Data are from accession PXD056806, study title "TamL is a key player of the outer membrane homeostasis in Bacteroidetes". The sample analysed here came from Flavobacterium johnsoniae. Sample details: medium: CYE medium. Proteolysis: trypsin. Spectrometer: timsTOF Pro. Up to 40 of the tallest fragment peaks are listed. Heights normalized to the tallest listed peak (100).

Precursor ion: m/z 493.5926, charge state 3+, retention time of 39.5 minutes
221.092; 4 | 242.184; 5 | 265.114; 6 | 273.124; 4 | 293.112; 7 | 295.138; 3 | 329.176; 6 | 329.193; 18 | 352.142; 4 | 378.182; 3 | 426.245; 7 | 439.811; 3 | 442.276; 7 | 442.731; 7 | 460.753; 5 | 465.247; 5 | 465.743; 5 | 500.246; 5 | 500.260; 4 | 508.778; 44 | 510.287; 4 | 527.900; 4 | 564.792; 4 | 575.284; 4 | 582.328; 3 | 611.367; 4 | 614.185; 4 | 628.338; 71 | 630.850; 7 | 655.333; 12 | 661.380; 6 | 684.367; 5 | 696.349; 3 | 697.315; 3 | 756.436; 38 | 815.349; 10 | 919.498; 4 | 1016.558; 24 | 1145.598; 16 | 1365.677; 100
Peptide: IGYEPYKGEIPGR
How sure: 99%
Modified residues: none
Theoretical neutral mass: 1477.7565 Da
Precursor mass error: -0.4 ppm
Matched intensity: 72%
Backbone bonds with an ion: 8 of 12
Measured neutral mass: 1477.756 Da
Order taken from the database: G2-Y3, G8-E9, P11-R13
Ions assigned: 221.092 internal-GY; 293.112 internal-YE; 329.193 y3; 442.276 y4; 500.260 y9-NH3++; 508.778 y9++; 564.792 y10-NH3++; 575.284 internal-PYKGE; 628.338 y6; 756.436 y7; 919.498 y8; 1016.558 y9; 1145.598 y10; 1365.677 y12